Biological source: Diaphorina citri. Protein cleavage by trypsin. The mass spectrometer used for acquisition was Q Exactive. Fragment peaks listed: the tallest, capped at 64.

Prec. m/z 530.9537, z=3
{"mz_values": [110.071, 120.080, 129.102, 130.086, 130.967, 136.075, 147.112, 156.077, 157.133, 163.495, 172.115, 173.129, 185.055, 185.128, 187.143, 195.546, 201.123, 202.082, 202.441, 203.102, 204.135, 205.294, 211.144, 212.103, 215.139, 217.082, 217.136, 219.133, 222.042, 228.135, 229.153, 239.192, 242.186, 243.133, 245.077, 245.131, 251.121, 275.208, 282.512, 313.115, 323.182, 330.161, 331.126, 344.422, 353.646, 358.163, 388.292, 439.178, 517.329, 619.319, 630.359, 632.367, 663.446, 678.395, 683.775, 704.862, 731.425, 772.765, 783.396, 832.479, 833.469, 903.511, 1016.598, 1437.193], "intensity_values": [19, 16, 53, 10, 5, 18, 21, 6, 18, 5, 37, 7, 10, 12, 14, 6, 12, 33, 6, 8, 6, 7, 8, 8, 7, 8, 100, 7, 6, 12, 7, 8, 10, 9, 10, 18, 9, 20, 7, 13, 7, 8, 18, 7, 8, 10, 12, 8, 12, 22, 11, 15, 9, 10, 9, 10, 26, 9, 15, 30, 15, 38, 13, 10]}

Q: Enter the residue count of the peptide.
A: Residue count: 14.

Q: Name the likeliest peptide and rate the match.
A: MLNSELATVDELKK (0.99)

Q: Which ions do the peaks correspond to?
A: a2 217.136; y1-H2O 129.102; y8 903.511; y7 832.479; y6 731.425; y1 147.112; y2 275.208; b2 245.131; int. NSE 331.126; y5 632.367; y9 1016.598; int. NSE-H2O 313.115; y4 517.329; y3 388.292; y1-NH3 130.086; int. DEL 358.163

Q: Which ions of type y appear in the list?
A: y1, y2, y3, y4, y5, y6, y7, y8 and y9.

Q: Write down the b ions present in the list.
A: b2.

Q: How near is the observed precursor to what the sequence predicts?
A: Theory gives m/z 530.9518; the error is then +3.6 ppm.

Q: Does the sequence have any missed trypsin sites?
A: The enzyme failed to cut after K13, giving a count of 1.